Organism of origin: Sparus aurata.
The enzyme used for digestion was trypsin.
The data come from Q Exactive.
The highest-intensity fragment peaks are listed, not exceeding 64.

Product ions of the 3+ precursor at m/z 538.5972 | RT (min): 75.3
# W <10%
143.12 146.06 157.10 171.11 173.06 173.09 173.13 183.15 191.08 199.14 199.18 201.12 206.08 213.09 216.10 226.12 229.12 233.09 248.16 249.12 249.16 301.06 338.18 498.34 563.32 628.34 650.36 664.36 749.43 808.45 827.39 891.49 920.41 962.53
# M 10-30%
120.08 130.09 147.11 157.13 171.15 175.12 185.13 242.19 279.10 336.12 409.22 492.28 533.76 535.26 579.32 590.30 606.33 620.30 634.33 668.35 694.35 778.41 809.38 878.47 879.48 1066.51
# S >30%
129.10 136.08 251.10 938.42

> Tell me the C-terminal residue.
Arginine [R].

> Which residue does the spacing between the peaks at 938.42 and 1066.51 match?
That is a gap of 128.09, so it matches lysine (K) (residue mass 128.09).

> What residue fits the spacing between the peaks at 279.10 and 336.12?
The spacing comes out at 57.02. That corresponds to glycine (G), residue mass 57.02.

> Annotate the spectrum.
mz,ion
175.12,y1 +R
338.18,y2 +Y
409.22,y3 +A
579.32,y5 +GI
694.35,y6 +D
809.38,y7 +D
938.42,y8 +E
1066.51,y9 +K
533.76,y9++
590.30,y10++ +L
668.35,y12++ +GV
279.10,b2 +DY
336.12,b3 +G
920.41,y8-H2O
251.10,a2
129.10,internal GV-CO
143.12,internal GI-CO
157.10,internal GV
157.13,internal IA-CO
171.11,internal GI
173.06,internal DG
185.13,internal IA
242.19,internal LK
136.08,immonium Y

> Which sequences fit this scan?
1) DYGVLKEDDGIAYR [confident, 99%]